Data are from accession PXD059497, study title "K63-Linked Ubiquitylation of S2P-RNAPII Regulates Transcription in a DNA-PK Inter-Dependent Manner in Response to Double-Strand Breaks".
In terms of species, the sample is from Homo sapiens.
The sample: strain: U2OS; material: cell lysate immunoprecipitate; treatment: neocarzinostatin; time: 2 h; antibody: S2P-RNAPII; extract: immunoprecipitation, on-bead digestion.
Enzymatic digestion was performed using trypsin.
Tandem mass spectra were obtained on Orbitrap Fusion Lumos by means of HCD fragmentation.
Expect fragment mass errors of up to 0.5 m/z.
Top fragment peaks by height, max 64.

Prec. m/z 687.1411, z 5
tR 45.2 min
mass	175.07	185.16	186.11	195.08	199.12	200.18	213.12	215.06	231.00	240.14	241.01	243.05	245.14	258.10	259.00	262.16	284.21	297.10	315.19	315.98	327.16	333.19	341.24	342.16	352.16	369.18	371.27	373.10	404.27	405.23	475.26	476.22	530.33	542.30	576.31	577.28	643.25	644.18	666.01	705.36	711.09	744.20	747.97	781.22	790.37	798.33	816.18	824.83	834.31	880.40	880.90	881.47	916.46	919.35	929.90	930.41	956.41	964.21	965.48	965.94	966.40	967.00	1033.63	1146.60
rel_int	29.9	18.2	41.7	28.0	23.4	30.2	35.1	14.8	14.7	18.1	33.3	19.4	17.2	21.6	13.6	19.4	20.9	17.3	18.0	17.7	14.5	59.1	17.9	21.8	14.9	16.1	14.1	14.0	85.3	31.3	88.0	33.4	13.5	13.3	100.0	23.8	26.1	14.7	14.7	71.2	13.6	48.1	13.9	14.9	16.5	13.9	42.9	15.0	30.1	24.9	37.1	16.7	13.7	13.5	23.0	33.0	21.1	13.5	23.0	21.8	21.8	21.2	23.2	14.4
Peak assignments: 175.07: y(1) +R, 262.16: y(2) +S, 333.19: y(3) +A, 404.27: y(4) +A, 475.26: y(5) +A, 576.31: y(6) +T, 705.36: y(7) +E, 834.31: y(8) +E, 186.11: b(2) +GK, 315.19: b(3) +E, 530.33: b(6) +GSA, 643.25: b(7) +L, 930.41: b(10) +TEG, 816.18: b(17)++, 880.90: b(18)++ +E, 929.90: b(19)++ +V, 965.48: b(20)++ +A, 245.14: y(2)-NH3, 297.10: b(3)-H2O, 956.41: b(20)-H2O++, 405.23: y(4) isotope, 476.22: y(5) isotope, 577.28: y(6) isotope
Putative peptide: GKEGSALTEGAKEEGGEEVAKAVLEQEETAAASR, probability 0.99
Mods: none; Monoisotopic mass: 3430.6700 Da; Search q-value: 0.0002; Protein: Band 4.1-like protein 3 (EPB41L3, Q9Y2J2); Residues: 891-924; Species: Homo sapiens; Measured neutral mass: 3430.669 Da; Residues whose order the peaks leave open: G1-K2, G4-A6, T8-G10, A11-E17, K21-Q26